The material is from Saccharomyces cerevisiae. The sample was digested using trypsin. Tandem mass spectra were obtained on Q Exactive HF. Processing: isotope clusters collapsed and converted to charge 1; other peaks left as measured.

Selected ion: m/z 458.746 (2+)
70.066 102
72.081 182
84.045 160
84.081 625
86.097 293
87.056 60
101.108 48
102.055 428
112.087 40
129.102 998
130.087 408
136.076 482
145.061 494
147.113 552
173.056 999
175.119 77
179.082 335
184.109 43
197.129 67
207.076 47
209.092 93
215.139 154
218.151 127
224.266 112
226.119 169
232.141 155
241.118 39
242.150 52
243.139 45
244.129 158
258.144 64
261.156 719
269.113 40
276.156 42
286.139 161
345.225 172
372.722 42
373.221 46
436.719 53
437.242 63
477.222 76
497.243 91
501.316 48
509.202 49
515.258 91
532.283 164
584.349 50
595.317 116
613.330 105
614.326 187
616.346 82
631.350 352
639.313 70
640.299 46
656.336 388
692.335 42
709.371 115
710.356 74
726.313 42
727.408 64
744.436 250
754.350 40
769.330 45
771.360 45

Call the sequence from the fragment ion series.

From precursor m/z 458.746 and charge 2+, the neutral mass comes to 915.477 Da.

y series | from C-terminus | start H2O + H+ (19.018):
y1 147.113: +128.095 = K
y2 261.156: +114.043 = N
y4 532.283: +271.127 = perhaps D + R (order unknown)
y5 631.350: +99.067 = V
y6 744.436: +113.086 = L/I
From the end of the y ladder to the whole peptide (MH+): 172.05 = perhaps D + G (order unknown)

The b series is read from the N-terminus and starts from a proton (1.007):
b? 173.056: +172.049 = perhaps D + G (order unknown)
b? 286.139: +113.083 = L/I
b? 656.336: +370.197 = residues not identified by this step
The whole peptide (MH+ - H2O) lies 242.14 above the last b ion, matching perhaps E + L/I, or K + N (order unknown)

These steps get as far as (172.049 Da)LV(271.127 Da)NK, leaving the gaps open. L is written for L/I.

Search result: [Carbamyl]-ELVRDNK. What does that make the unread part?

172.049 Da is [Carbamyl]-E, whose residues add up to 172.048.
271.127 Da is RD, whose residues add up to 271.128.
Peptide mass: 915.477 Da (calculated).

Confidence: fairly confident, 90%
Peak identities:
147.11 y1
261.16 y2
532.28 y4
631.35 y5
744.44 y6
372.72 y6++
173.06 b1
286.14 b2
656.34 b5
129.10 y1-H2O
130.09 y1-NH3
244.13 y2-NH3
515.26 y4-NH3
614.33 y5-NH3
727.41 y6-NH3
639.31 b5-NH3
145.06 a1
258.14 a2
72.08 immonium V
84.05 immonium E-H2O
84.08 immonium K-NH3
86.10 immonium L/I
87.06 immonium N
101.11 immonium K
102.06 immonium E
112.09 immonium R-NH3